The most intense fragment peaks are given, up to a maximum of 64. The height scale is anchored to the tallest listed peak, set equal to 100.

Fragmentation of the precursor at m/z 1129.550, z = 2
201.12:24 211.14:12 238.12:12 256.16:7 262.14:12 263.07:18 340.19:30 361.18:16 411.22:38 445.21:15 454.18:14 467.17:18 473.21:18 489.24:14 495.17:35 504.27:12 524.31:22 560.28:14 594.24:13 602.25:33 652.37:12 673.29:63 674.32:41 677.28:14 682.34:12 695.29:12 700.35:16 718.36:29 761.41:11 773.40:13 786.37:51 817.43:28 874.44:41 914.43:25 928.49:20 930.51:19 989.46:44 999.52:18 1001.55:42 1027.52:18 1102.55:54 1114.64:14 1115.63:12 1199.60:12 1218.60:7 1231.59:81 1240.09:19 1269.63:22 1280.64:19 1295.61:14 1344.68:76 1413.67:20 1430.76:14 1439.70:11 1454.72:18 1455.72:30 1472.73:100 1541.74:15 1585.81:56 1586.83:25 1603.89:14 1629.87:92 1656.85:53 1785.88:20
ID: M[+15.9949]DPLEAIQLELDTVNAQADR (very strong)
PTMs: oxidation on M1; Elemental formula: C94H156N26O36S; Calculated mass: 2257.0896 Da; Share of listed intensity explained: 63%; Backbone bonds with an ion: 15 of 19; Protein: Testis-specific Y-encoded-like protein 1 (TSPYL1, Q9H0U9); Protein positions: 229-248; Protein's organism: Homo sapiens; Precursor neutral mass: 2257.085 Da
Matched peaks:
ion	m/z
y13	1472.73
y11	1231.59
y12	1344.68
b6	673.29
y14	1585.81
y10	1102.55
y15	1656.85
b7	786.37
y9	989.46
y8	874.44
y6	674.32
int. PLEA	411.22
b5	602.25
y13-NH3	1455.72
int. PLE	340.19
b8	914.43
int. TV	201.12
b11	1269.63
y16	1785.88
b9	1027.52
b4	473.21
a9	999.52
y13-H2O	1454.72
b2	263.07
y3	361.18
a4	445.21
y5	560.28
y4	489.24
y7	773.40
int. PLEAIQ	652.37
int. PL	211.14

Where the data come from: The sample was sourced from Homo sapiens. Conditions of this sample: run type: fraction series; material: cell lysate tryptic digest; method: 2D SCX-RP UHPLC-MS/MS, long gradients; fraction: SCX 10 mM salt step. Proteins were digested with trypsin. Ion dissociation was performed by HCD.